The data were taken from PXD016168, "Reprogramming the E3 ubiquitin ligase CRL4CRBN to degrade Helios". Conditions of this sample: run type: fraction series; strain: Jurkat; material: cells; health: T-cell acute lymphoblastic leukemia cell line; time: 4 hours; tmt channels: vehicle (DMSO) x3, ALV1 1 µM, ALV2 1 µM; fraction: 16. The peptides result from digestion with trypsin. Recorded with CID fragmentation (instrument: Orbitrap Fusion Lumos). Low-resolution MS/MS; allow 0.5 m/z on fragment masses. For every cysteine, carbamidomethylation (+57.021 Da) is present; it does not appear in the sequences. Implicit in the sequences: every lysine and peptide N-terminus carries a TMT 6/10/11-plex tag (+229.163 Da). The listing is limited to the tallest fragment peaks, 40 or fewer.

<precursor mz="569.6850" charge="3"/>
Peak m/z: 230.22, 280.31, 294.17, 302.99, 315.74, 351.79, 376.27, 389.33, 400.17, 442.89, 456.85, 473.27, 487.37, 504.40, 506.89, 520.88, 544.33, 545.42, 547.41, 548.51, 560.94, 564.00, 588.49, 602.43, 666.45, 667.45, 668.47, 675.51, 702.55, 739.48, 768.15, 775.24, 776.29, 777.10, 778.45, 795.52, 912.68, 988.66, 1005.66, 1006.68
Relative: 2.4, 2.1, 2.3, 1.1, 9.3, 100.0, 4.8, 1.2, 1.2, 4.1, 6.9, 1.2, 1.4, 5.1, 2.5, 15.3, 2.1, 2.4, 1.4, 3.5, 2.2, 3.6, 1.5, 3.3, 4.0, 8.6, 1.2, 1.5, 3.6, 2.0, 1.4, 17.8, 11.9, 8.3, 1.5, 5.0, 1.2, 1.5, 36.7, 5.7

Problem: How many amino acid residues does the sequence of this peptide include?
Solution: Peptide length = 8 residues.

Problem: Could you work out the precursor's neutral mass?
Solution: Result 1706.033 Da; calc: (m/z − 1.00728) × 3.

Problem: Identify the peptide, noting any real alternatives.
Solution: {"KDPLQYQK": "99%"}

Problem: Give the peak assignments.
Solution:
376.27	y1
504.40	y2
667.45	y3
795.52	y4
1005.66	y6
560.94	y7++
294.17	b1++
702.55	b2
351.79	b2++
912.68	b4
456.85	b4++
520.88	b5++
602.43	b6++
666.45	b7++
668.47	y3 M+1
1006.68	y6 M+1